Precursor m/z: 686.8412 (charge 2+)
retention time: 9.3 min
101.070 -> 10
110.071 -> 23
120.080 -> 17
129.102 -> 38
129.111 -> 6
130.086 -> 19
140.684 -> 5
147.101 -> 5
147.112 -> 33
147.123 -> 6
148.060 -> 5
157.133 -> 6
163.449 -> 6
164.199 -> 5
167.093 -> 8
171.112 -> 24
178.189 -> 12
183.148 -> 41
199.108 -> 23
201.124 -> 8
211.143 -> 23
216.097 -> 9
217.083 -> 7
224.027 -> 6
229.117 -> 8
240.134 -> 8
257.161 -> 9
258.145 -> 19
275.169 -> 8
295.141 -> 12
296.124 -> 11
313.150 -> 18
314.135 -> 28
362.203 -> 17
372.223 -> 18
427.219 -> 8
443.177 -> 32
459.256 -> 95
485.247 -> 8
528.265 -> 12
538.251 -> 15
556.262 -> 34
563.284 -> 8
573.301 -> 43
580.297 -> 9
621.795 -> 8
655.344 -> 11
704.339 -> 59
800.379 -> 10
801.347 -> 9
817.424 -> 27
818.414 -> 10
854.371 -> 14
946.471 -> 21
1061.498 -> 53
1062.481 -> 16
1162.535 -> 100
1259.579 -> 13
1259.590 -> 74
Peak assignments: 147.112 (y1 +K), 275.169 (y2 +Q), 362.203 (y3 +S), 459.256 (y4 +P), 573.301 (y5 +N), 704.339 (y6 +M), 817.424 (y7 +L), 946.471 (y8 +E), 1061.498 (y9 +D), 1162.535 (y10 +T), 1259.590 (y11 +P), 211.143 (b2 +LP), 427.219 (b4 +TD), 556.262 (b5 +E), 800.379 (b7 +LM), 129.102 (y1-H2O), 130.086 (y1-NH3), 257.161 (y2-H2O), 258.145 (y2-NH3), 621.795 (y11-NH3++), 538.251 (b5-H2O), 183.148 (a2), 528.265 (a5), 171.112 (internal-PT-CO), 199.108 (internal-PT), 216.097 (internal-SQ), 217.083 (internal-TD), 295.141 (internal-PSQ-H2O), 296.124 (internal-PTD-H2O), 313.150 (internal-PSQ), 314.135 (internal-PTD), 443.177 (internal-PTDE), 101.070 (immonium Q)
Top hit: LPTDELMNPSQK [99%]
Modifications: none | Monoisotopic mass: 1371.6704 Da | Error: -1.9 ppm | Explained intensity: 79% | Residues whose order the peaks leave open: none

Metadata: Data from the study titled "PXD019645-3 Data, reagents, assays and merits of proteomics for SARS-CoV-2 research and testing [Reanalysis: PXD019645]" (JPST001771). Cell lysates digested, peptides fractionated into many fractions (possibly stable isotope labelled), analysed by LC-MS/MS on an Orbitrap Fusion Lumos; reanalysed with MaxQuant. Experimental condition: material: cells. Enzyme used for proteolysis: trypsin. For these measurements the instrument was Orbitrap Fusion Lumos.